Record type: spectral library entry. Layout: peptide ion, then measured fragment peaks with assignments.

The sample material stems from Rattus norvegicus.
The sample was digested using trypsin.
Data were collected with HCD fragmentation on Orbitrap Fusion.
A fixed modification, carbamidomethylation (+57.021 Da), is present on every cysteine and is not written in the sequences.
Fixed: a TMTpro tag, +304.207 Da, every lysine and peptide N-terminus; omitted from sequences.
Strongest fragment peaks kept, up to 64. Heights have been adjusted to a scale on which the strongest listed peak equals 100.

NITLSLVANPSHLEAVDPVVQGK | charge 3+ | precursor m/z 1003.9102
169.133|7% (internal-PV-28),197.128|8% (internal-PV),223.155|7% (internal-HL-28),230.170|20%,233.180|8%,251.150|15% (internal-HL),294.156|14%,304.140|8% (internal-PSH-18)
305.214|16% (cleaved tag),312.155|7% (internal-VDP),317.198|6%,322.151|12% (internal-PSH),362.182|7%,364.735|10%,366.177|6%,388.288|6%
408.251|27%,417.256|15%,419.257|35% (b1),435.235|8% (internal-PSHL),451.230|6% (internal-HLEA),451.320|29% (y1),464.793|33%,473.798|12%
504.346|12% (a2),508.341|71% (y2),523.332|23%,532.341|32% (b2),558.851|7%,564.278|12% (internal-PSHLE),615.378|6% (b3-18),618.389|7% (y3-18)
619.373|15% (y3-17),633.389|30% (b3),635.315|13% (internal-PSHLEA),636.400|55% (y3),665.325|9%,699.403|10%,735.468|42% (y4),746.473|33% (b4)
762.447|14%,767.439|18% (b12-18^2),776.444|14% (b12^2),815.494|23% (b5-18),832.986|17% (b13^2),833.503|39% (b5),849.410|14%,897.507|32% (b14^2)
918.594|6% (a6),928.578|22% (b6-18),931.589|100% (y6),933.026|18% (b15^2),946.589|35% (b6),983.061|8%,1040.074|15% (b17^2),1040.575|21% (b17^2+i)
1045.657|33% (b7),1046.615|21% (y7),1116.694|28% (b8),1145.684|7% (y8),1216.722|7% (y9),1230.738|30% (b9),1345.764|9% (y10),1414.822|6% (b11)
Assignment confidence: secure, 99%

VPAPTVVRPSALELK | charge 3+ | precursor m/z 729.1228
120.081|2%,136.076|2%,141.102|2%,173.149|3%,173.500|9%,175.119|3%,230.170|19%,232.177|3%
233.180|6%,248.194|3%,256.129|2% (internal-PSA),271.140|3%,304.230|4%,305.214|31% (cleaved tag),323.225|2%,375.285|3%
376.288|46% (a1),376.735|3%,388.288|3%,403.280|4%,404.283|100% (b1),418.299|2%,426.269|2%,434.257|3%
451.320|21% (y1),536.319|3%,548.372|5%,562.859|5% (b8^2),564.404|11% (y2),565.333|2% (internal-PAPTVV),572.373|11% (b3),693.445|5% (y3)
709.383|2%,721.435|4%,770.473|3% (b5),807.499|6% (y12^2),811.484|4% (b13^2),822.468|2%,843.017|3% (y13^2),868.024|3% (b14^2)
869.538|3% (b6),891.041|2%,891.544|65% (y14^2),941.077|2%,978.599|3%,1006.113|2%,1012.613|8%,1013.114|20%
1015.120|16%,1015.622|24%,1061.652|11% (y7),1218.684|3%,1301.786|2%,1349.778|2%,1459.869|2%,1620.944|5%
1621.948|11% (b13),1626.962|14%,1782.080|6% (y14),1863.084|4%,1869.105|3%,1871.102|3%,1873.112|3%,1875.120|10%
Assignment confidence: secure, 99%

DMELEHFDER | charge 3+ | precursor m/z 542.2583
120.081|4% (Imm-F),136.076|3%,158.092|5% (y1-17),173.500|3%,175.119|35% (y1),215.139|2%,221.103|6%,226.118|2%
230.170|4%,232.140|7%,249.098|11% (internal-EH-18),252.098|2%,257.139|8% (internal-HF-28),261.090|4% (internal-ME),263.102|2% (internal-FD),267.109|7% (internal-EH)
269.124|4%,285.134|8% (internal-HF),286.151|4% (y2-18),287.135|7% (y2-17),289.174|3%,303.172|5%,304.161|100% (y2),305.214|5% (cleaved tag)
347.167|2%,352.161|18% (y5^2),380.193|3% (internal-LEH),382.151|5%,400.161|7% (internal-HFD),402.162|2% (y3-17),407.677|3% (y6-18^2),414.177|2% (internal-EHF)
417.227|4%,419.188|11% (y3),419.238|2%,420.241|38% (b1),451.320|2%,468.277|6%,511.193|3%,523.286|5% (a2)
529.204|3% (internal-EHFD),530.259|3% (b6^2),534.270|2%,549.230|3% (y4-17),550.279|2%,551.281|29% (b2),566.256|29% (y4),605.336|3%
652.329|11% (a3),661.306|2% (b8^2),679.321|3%,680.324|56% (b3),686.289|2% (y5-17),703.315|25% (y5),765.413|5% (a4),793.408|14% (b4)
814.347|5% (y6-18),832.358|14% (y6),894.455|3% (a5),922.450|15% (b5),945.441|8% (y7),1074.484|4% (y8),1205.524|3% (y9),1320.551|2%
Assignment confidence: secure, 99%